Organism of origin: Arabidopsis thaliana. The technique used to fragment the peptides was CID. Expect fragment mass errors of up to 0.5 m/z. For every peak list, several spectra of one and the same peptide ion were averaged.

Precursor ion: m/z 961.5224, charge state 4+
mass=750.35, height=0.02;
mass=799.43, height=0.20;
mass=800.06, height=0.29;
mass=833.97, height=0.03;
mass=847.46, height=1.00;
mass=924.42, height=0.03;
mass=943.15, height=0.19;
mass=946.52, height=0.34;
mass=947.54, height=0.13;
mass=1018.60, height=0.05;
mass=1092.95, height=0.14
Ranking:
1. (+304.21)-K(+304.21)GTSFGAPC(+57.02)LLENVLAEMVISAVPSIEM(+15.99)VR (prob. 60%)
Peak identities:
- 750.35: y6
- 847.46: y7
- 946.52: y8
- 947.54: y8 isotope